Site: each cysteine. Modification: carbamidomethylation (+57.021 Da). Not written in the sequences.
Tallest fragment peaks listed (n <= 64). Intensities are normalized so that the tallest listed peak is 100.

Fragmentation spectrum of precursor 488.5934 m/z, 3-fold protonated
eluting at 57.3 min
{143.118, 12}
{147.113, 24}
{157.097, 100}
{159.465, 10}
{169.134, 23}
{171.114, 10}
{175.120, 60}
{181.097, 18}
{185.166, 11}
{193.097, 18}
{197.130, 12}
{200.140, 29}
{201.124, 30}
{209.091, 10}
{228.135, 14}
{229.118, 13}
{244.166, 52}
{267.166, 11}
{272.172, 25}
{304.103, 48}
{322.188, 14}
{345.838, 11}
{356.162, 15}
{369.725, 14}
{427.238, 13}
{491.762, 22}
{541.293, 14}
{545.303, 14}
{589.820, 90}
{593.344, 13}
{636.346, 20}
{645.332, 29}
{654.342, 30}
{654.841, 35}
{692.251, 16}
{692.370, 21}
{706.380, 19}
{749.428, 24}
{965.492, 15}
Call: GVEPVEDRFIFR
Posterior probability: 99%
Chemical formula: C67H102N18O19
Monoisotopic mass: 1462.7569 Da
Precursor error: +1.0 ppm
Bond coverage: 8 of 11
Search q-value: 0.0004
From protein: FRAS1-related extracellular matrix protein 2 (FREM2, F1MFH3)
Position in protein: 1155-1166
Measured neutral mass: 1462.758 Da
Labelled peaks:
* 157.097 = b2
* 169.134 = int. PV-28
* 175.120 = y1
* 197.130 = int. PV
* 201.124 = int. VE-28
* 229.118 = int. VE
* 322.188 = y2
* 369.725 = y5^2
* 427.238 = y6^2
* 491.762 = y7^2
* 541.293 = y8^2
* 589.820 = y9^2
* 645.332 = b11^2
* 654.342 = y10^2
* 654.841 = y10^2 13C
* 965.492 = y7-17

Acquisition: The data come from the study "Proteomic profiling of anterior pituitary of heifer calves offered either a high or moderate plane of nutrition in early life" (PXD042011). Sample species: Bos taurus. Cleavage enzyme: trypsin. Instrument = Q Exactive HF; fragmentation = HCD.